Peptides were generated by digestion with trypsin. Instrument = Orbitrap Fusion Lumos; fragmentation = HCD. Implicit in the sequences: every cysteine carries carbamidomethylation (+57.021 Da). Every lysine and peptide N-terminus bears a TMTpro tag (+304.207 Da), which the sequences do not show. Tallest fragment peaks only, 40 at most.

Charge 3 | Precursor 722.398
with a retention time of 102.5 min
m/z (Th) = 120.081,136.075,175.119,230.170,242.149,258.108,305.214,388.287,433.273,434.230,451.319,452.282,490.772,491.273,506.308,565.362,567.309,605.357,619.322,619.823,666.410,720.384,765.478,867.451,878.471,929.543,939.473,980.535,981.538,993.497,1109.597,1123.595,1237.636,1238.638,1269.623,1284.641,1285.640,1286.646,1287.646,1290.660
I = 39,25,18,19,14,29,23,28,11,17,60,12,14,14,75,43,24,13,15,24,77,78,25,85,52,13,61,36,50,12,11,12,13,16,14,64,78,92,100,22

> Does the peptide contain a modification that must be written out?
No modification to report.

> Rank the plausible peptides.
QTADFLQEYVTNK
How sure: almost certain
Not ruled out: n/a

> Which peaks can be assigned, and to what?
120.081: imm F
136.075: imm Y
305.214: whole tag
433.273: b1
451.319: y1
565.362: y2
605.357: b3
666.410: y3
720.384: b4
765.478: y4
867.451: b5
980.535: b6
1237.636: b8
1238.638: b8 isotope